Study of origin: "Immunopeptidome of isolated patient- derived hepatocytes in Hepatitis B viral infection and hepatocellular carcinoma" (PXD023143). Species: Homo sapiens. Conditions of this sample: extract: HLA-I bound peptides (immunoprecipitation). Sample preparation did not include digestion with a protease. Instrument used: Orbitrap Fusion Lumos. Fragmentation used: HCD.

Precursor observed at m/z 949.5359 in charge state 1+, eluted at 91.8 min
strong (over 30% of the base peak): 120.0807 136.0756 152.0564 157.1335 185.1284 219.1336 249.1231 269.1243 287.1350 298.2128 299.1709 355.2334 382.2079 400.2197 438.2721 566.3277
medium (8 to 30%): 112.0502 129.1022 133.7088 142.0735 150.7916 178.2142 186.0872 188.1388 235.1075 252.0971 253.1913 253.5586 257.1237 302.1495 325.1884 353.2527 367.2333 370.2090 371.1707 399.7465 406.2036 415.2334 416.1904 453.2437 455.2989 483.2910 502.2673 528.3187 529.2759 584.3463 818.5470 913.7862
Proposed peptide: ALLGQTFSL
Chance of being right: 99%
Could also be: n/a
Mods: none | Chemical formula: C44H72N10O13 | Calculated monoisotopic mass: 948.5280 Da | Share of listed intensity explained: 42% | From protein: SURP and G-patch domain-containing protein 2 (SUGP2, Q8IX01) | Position in protein: 481-489 | Species: Homo sapiens | Observed mass: 948.529 Da | Order not fixed by the main ion series: A1-L2, T6-F7, S8-L9
Explained peaks:
int LGQ 299.1709
b2 185.1284
int GQT 287.1350
int GQT-H2O 269.1243
b3 298.2128
b4 355.2334
immonium F 120.0807
y2 219.1336
b6-H2O 566.3277
a2 157.1335
int LGQT 400.2197
b5 483.2910
a5 455.2989